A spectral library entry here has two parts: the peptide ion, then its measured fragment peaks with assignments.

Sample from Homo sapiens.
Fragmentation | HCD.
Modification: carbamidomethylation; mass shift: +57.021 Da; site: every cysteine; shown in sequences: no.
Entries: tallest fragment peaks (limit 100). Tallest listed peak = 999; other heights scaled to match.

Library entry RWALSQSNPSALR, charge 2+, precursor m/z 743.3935
- 120.081 : 28
- 129.102 : 63
- 136.076 : 27
- 143.071 : 20
- 143.118 : 19
- 147.113 : 25
- 157.098 : 17
- 158.092 : 23 y1-NH3
- 170.097 : 282
- 175.119 : 156 y1
- 180.081 : 20
- 193.097 : 163
- 195.114 : 14
- 198.092 : 137
- 199.072 : 15
- 199.181 : 38
- 200.107 : 78
- 201.124 : 33 int(LS)
- 210.092 : 20
- 212.140 : 17
- 214.086 : 27
- 215.139 : 16
- 216.103 : 146
- 223.108 : 19
- 224.103 : 102
- 225.088 : 62
- 225.102 : 133
- 227.176 : 16
- 236.071 : 35
- 240.135 : 38
- 242.114 : 19
- 242.150 : 20
- 243.135 : 19
- 253.097 : 54
- 256.132 : 22
- 257.150 : 16
- 261.160 : 17
- 282.145 : 38
- 285.145 : 34
- 286.144 : 131
- 288.160 : 728
- 288.202 : 39 y2
- 292.130 : 54
- 296.140 : 68
- 298.144 : 18
- 306.182 : 111
- 309.156 : 57
- 309.192 : 15
- 310.177 : 18
- 312.161 : 15
- 315.171 : 170
- 324.135 : 187
- 326.139 : 43
- 327.167 : 38
- 334.177 : 15
- 343.165 : 26
- 359.241 : 32 y3
- 371.194 : 30
- 386.208 : 82
- 397.176 : 25
- 409.224 : 25
- 414.203 : 65
- 420.188 : 57
- 437.218 : 38
- 438.199 : 32
- 446.272 : 33 y4
- 451.230 : 14
- 507.221 : 22
- 524.250 : 25
- 526.299 : 76 y5-NH3
- 527.287 : 16
- 543.325 : 367 y5
- 640.340 : 35 y6-NH3
- 657.368 : 150 y6
- 677.398 : 22
- 725.334 : 27
- 726.326 : 15
- 726.390 : 16 y7-H2O
- 727.373 : 17 y7-NH3
- 780.349 : 23
- 854.452 : 19 y8-H2O
- 855.432 : 66 y8-NH3
- 872.459 : 181 y8
- 879.423 : 16
- 924.458 : 16
- 935.506 : 15
- 941.480 : 23 y9-H2O
- 942.464 : 55 y9-NH3
- 959.491 : 473 y9
- 1055.552 : 15 y10-NH3
- 1072.575 : 342 y10
- 1076.482 : 16
- 1125.598 : 16 y11-H2O
- 1143.612 : 257 y11
- 1151.568 : 14
- 1152.565 : 27
- 1180.609 : 35
- 1181.589 : 69
- 1198.619 : 999
- 1395.704 : 43
Confidence: highly likely

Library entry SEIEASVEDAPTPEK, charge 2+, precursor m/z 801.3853
- 101.071 : 71
- 102.055 : 51 E immonium
- 102.346 : 33
- 110.071 : 249
- 127.086 : 58
- 129.066 : 51
- 129.102 : 276 y1-H2O
- 130.086 : 112 y1-NH3
- 136.076 : 107
- 143.081 : 34
- 147.113 : 153 y1
- 155.118 : 66
- 157.133 : 40
- 166.696 : 65
- 167.092 : 54
- 171.076 : 54
- 175.119 : 182
- 185.128 : 84
- 186.124 : 42
- 189.087 : 208 a2
- 197.128 : 67
- 199.071 : 47 b2-H2O
- 199.107 : 46
- 200.139 : 999
- 204.134 : 55
- 209.103 : 106
- 214.155 : 81
- 215.138 : 129
- 217.082 : 604 b2
- 217.166 : 35
- 227.102 : 50
- 228.134 : 708
- 229.119 : 54
- 235.697 : 35
- 240.136 : 45
- 242.150 : 82
- 243.134 : 207
- 249.159 : 41
- 256.164 : 62
- 258.110 : 36
- 258.144 : 54 y2-H2O
- 262.129 : 40
- 270.107 : 51
- 270.869 : 37
- 274.103 : 80
- 276.156 : 62 y2
- 312.156 : 35 b3-H2O
- 316.113 : 61 int(EDA)
- 330.166 : 159 b3
- 341.218 : 339
- 355.197 : 35 y3-H2O
- 371.193 : 45
- 373.208 : 448 y3
- 385.208 : 43
- 387.189 : 39 int(EASV)
- 397.260 : 34
- 399.149 : 41
- 412.254 : 137
- 431.271 : 58
- 436.162 : 35
- 441.197 : 46 b4-H2O
- 445.298 : 34
- 459.204 : 53 b4
- 474.255 : 38 y4
- 484.238 : 44 y9-H2O²⁺
- 512.367 : 42
- 516.230 : 39
- 553.290 : 43
- 571.308 : 283 y5
- 631.812 : 50
- 642.343 : 179 y6
- 664.910 : 35
- 688.407 : 105
- 702.302 : 39
- 703.172 : 33
- 757.371 : 107 y7
- 774.148 : 37
- 785.393 : 36
- 789.459 : 84
- 806.448 : 33
- 876.488 : 194
- 886.416 : 159 y8
- 943.539 : 37
- 985.486 : 87 y9
- 1005.530 : 214
- 1015.499 : 36
- 1072.517 : 241 y10
- 1091.159 : 40
- 1120.557 : 283
- 1143.552 : 183 y11
- 1168.622 : 36
- 1191.595 : 347
- 1245.617 : 37
- 1254.592 : 52 y12-H2O
- 1262.631 : 292
- 1264.427 : 38
- 1272.592 : 139 y12
- 1330.357 : 35
- 1350.133 : 34
- 1375.714 : 195
Confidence: almost certain

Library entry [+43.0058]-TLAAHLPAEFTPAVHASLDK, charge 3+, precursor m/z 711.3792
- 102.055 : 43 E immonium
- 110.071 : 68 H immonium
- 120.081 : 537 F immonium
- 129.102 : 35 y1-H2O
- 130.086 : 40 y1-NH3
- 141.102 : 25 int(PA-CO)
- 145.061 : 35 b1
- 147.113 : 80 y1
- 169.097 : 68 int(PA)
- 187.144 : 22
- 209.103 : 25 int(AH)
- 215.139 : 19
- 221.128 : 49 int(FT-CO)
- 223.155 : 28 int(HL-CO)
- 231.113 : 18 int(FT-H2O)
- 240.134 : 107 b2-H2O
- 249.123 : 51 int(FT)
- 251.150 : 72 int(HL)
- 258.145 : 55 b2
- 262.140 : 46 y2
- 268.165 : 31 int(PAV)
- 270.145 : 14 int(TPA)
- 280.140 : 28 int(AAH)
- 298.140 : 41 int(PAE)
- 322.187 : 43 int(AHL)
- 329.182 : 142 b3
- 335.679 : 55 y6²⁺
- 375.225 : 14 y3
- 385.213 : 35 y7²⁺
- 393.224 : 40 int(LAAH)
- 400.219 : 41 b4
- 405.224 : 21 int(PAVH)
- 420.731 : 15 y8²⁺
- 445.208 : 14 int(PAEF)
- 452.747 : 34
- 460.252 : 37 y9-H2O²⁺
- 462.255 : 52 y4
- 469.258 : 745 y9²⁺
- 474.249 : 56 b9²⁺
- 476.261 : 47 int(PAVHA)
- 506.307 : 16
- 509.283 : 28 a5
- 519.782 : 97 y10²⁺
- 524.246 : 15
- 528.246 : 15
- 533.292 : 89 y5
- 537.277 : 229 b5
- 546.256 : 14 int(PAEFT)
- 547.786 : 14 b10²⁺
- 563.292 : 14 int(PAVHAS)
- 575.306 : 26
- 577.307 : 24
- 578.641 : 13
- 584.310 : 17 y11-H2O²⁺
- 589.303 : 26 b11-H2O²⁺
- 598.308 : 70 b11²⁺
- 607.356 : 45
- 619.318 : 14
- 622.367 : 19 a6
- 633.334 : 17
- 650.361 : 398 b6
- 658.370 : 21
- 670.352 : 224 y6
- 676.379 : 36
- 682.370 : 15
- 690.358 : 35
- 691.037 : 29
- 695.351 : 15
- 697.040 : 36
- 705.371 : 52 precursor-H2O³⁺
- 732.876 : 35 y14-H2O²⁺
- 741.883 : 100 y14²⁺
- 769.420 : 132 y7
- 791.407 : 62 b15-H2O²⁺
- 798.424 : 38 y15²⁺
- 803.441 : 14
- 809.413 : 24
- 818.452 : 105 b8
- 840.458 : 114 y8
- 866.957 : 37 y16²⁺
- 904.486 : 36
- 919.501 : 47 y9-H2O
- 930.462 : 17
- 937.511 : 999 y9
- 937.992 : 21 y18²⁺
- 947.494 : 524 b9
- 993.500 : 20 b19²⁺
- 995.543 : 13
- 1038.559 : 109 y10
- 1051.555 : 25
- 1066.561 : 17 precursor²⁺
- 1094.562 : 192 b10
- 1151.587 : 18
- 1152.593 : 20
- 1167.611 : 19 y11-H2O
- 1177.600 : 74 b11-H2O
- 1185.625 : 45 y11
- 1195.609 : 82 b11
- 1314.661 : 16 y12
- 1482.755 : 58 y14
Confidence: almost certain

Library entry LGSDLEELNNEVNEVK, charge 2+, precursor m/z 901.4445
- 129.102 : 106 y1-H2O
- 130.086 : 116 y1-NH3
- 147.113 : 259 y1
- 171.113 : 162 b2
- 199.179 : 26
- 201.123 : 47 int(DL-CO)
- 215.139 : 32 int(LE-CO)
- 227.175 : 30
- 229.119 : 40 int(DL)
- 239.175 : 29
- 242.077 : 45 int(GSD-H2O)
- 243.134 : 116 int(LE)
- 244.093 : 84 int(NE)
- 246.181 : 302 y2
- 258.144 : 44 b3
- 260.087 : 117 int(GSD)
- 294.951 : 39
- 316.149 : 39 int(SDL)
- 327.166 : 40
- 328.149 : 33
- 343.161 : 108 int(NEV)
- 345.178 : 147 a4
- 354.168 : 28 int(LEE-H2O)
- 355.161 : 229 b4-H2O
- 357.213 : 126 y3-H2O
- 358.163 : 41 int(DLE)
- 369.177 : 28
- 372.177 : 130 int(LEE)
- 373.171 : 660 b4
- 375.223 : 122 y3
- 439.184 : 24
- 440.248 : 145
- 441.234 : 104
- 445.194 : 77 int(SDLE)
- 446.224 : 137
- 456.208 : 42
- 457.199 : 123
- 458.261 : 352 a5
- 466.191 : 86
- 468.244 : 100 b5-H2O
- 474.223 : 35
- 484.205 : 139
- 485.259 : 41 int(LEEL)
- 486.256 : 142 b5
- 487.202 : 43 int(DLEE)
- 489.267 : 585 y4
- 502.213 : 185
- 551.280 : 27
- 569.294 : 24
- 570.279 : 98
- 574.235 : 31
- 587.300 : 42 a6
- 588.334 : 290 y5
- 597.292 : 172 b6-H2O
- 597.383 : 24
- 598.288 : 48
- 613.254 : 54
- 615.300 : 180 b6
- 631.261 : 85
- 637.334 : 34
- 686.304 : 27
- 694.350 : 128
- 698.334 : 29
- 708.319 : 33
- 717.372 : 204 y6
- 726.326 : 156 b7-H2O
- 744.342 : 262 b7
- 764.365 : 45 y13-NH3²⁺
- 775.866 : 71
- 776.369 : 129
- 778.867 : 28
- 781.383 : 350
- 782.386 : 367
- 813.378 : 41
- 829.432 : 30 a8
- 831.420 : 353 y7
- 839.411 : 35 b8-H2O
- 857.419 : 124 b8
- 884.422 : 81
- 892.426 : 84
- 892.934 : 215 precursor-NH3²⁺
- 894.462 : 103
- 895.468 : 110
- 928.436 : 139 y8-NH3
- 945.465 : 999 y8
- 1007.541 : 38
- 1008.553 : 70
- 1041.515 : 83 y9-NH3
- 1048.491 : 35
- 1058.549 : 753 y9
- 1069.500 : 38
- 1169.578 : 109 y10-H2O
- 1170.562 : 127 y10-NH3
- 1187.589 : 897 y10
- 1280.603 : 30
- 1298.608 : 92
- 1299.611 : 125 y11-NH3
- 1316.636 : 712 y11
- 1429.720 : 129 y12
- 1556.717 : 27 b14
Confidence: almost certain

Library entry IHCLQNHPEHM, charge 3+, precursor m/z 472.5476
- 101.071 : 25 Q immonium
- 102.055 : 75 E immonium
- 104.053 : 121 M immonium
- 110.071 : 999 H immonium
- 120.081 : 76
- 129.102 : 94
- 133.032 : 49
- 133.043 : 67 C(cam) immonium
- 136.062 : 32
- 138.066 : 38
- 150.058 : 189 y1
- 155.093 : 32
- 156.076 : 27
- 166.061 : 336
- 166.087 : 28
- 178.134 : 50
- 201.123 : 165
- 209.139 : 71
- 223.155 : 133 a2
- 229.118 : 30
- 234.123 : 170
- 237.134 : 74
- 246.127 : 184
- 249.097 : 53
- 251.150 : 302 b2
- 267.108 : 117
- 274.123 : 48
- 287.117 : 264 y2
- 298.096 : 68
- 358.165 : 28
- 364.161 : 72 int(HPE)
- 366.176 : 77
- 373.161 : 35
- 375.840 : 84
- 376.169 : 33
- 381.678 : 58
- 385.167 : 39
- 391.164 : 24
- 395.673 : 65
- 395.860 : 286
- 402.185 : 25
- 411.181 : 107 b3
- 412.839 : 60
- 416.157 : 37 y3
- 426.145 : 46
- 428.845 : 24
- 429.178 : 169
- 432.870 : 138
- 434.198 : 27
- 434.853 : 765 y10³⁺
- 438.215 : 50
- 438.879 : 37
- 439.208 : 39
- 466.875 : 25 precursor-NH3³⁺
- 467.209 : 55
- 494.723 : 85 y8-NH3²⁺
- 500.211 : 31
- 503.232 : 82 y8²⁺
- 508.723 : 172
- 513.211 : 448 y4
- 517.722 : 52
- 524.760 : 49
- 536.749 : 59
- 539.240 : 43 int(HCLQ)
- 563.256 : 139
- 565.264 : 48 b9²⁺
- 566.210 : 34
- 574.732 : 65 y9-NH3²⁺
- 577.248 : 125
- 583.247 : 293 y9²⁺
- 586.260 : 35
- 593.288 : 264
- 601.266 : 47
- 619.787 : 34
- 625.283 : 63 b10-NH3²⁺
- 648.807 : 73
- 650.273 : 82 y5
- 651.776 : 155 y10²⁺
- 652.269 : 114
- 653.279 : 140
- 657.814 : 93
- 692.301 : 57
- 764.309 : 71 y6
- 766.369 : 47 b6
- 790.342 : 44
- 821.345 : 101
- 836.353 : 29
- 875.331 : 31
- 876.345 : 32
- 879.378 : 45
- 892.378 : 42 y7
- 949.440 : 139
- 988.466 : 28
- 1005.466 : 44
- 1016.439 : 67
- 1048.508 : 74
- 1165.518 : 41
- 1166.491 : 27
- 1200.477 : 25
- 1218.752 : 33
Confidence: almost certain